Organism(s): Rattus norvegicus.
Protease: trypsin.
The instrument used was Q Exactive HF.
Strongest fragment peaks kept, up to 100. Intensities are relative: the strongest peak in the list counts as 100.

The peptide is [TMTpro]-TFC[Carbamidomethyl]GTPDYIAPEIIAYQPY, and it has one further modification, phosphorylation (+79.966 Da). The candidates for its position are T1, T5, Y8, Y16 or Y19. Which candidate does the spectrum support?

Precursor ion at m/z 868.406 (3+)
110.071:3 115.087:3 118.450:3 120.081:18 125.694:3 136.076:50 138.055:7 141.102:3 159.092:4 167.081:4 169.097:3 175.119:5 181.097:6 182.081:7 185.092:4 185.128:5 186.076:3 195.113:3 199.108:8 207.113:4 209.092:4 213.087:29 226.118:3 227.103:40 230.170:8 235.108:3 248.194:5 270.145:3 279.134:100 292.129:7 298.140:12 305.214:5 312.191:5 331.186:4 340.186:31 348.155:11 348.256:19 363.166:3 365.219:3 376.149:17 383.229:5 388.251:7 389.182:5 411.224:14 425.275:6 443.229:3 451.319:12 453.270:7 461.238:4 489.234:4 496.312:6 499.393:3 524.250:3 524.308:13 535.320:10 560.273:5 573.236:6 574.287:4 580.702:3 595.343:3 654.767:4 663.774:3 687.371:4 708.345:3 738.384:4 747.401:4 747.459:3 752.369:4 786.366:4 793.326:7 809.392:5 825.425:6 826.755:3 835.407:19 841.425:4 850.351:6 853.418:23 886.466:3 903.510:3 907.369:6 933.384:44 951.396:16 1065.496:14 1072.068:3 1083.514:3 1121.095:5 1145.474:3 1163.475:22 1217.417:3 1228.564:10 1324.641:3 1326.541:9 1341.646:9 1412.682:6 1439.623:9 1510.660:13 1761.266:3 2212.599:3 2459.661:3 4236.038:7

The location is T1: [TMTpro]-T[Phospho]FC[Carbamidomethyl]GTPDYIAPEIIAYQPY. The signal assigned to b3 at 793.326 and b4 at 850.351 is compatible with T1 and not with T5. The modification must be on T1, not on Y8, to fit b3 at 793.326, b5 at 951.396 and b7 at 1163.475. Take b5 at 951.396, b7 at 1163.475 and b10 at 1510.660: this evidence fits T1 and not Y16.

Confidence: 99%
Fragment ions: y1 (182.081); y2 (279.134); b3 (793.326); b4 (850.351); b5 (951.396); b7 (1163.475); b8 (1326.541); b9 (1439.623); b10 (1510.660); y3-H2O (389.182); b2-H3PO4 (535.320); b4-H3PO4 (752.369); b5-H3PO4 (853.418); b5-H2O (933.384); b7-H3PO4 (1065.496); b7-H2O (1145.474); b8-H3PO4 (1228.564); b9-H3PO4 (1341.646); b10-H3PO4 (1412.682); internal AP-CO (141.102); internal AP (169.097); internal TP-H2O (181.097); internal PD-CO (185.092); internal IA (185.128); internal TP (199.108); internal AY-CO (207.113); internal PE-H2O (209.092); internal PD (213.087); internal QP (226.118); internal PE (227.103); internal AY (235.108); internal YQ (292.129); internal APE (298.140); internal PEI (340.186); internal AYQ (363.166); internal PDY (376.149); internal IAPE (411.224); internal PEII (453.270); internal PDYI (489.234); internal PEIIA (524.308); internal PDYIA (560.273); internal PEIIAY (687.371); F immonium (120.081); Y immonium (136.076); whole tag (305.214)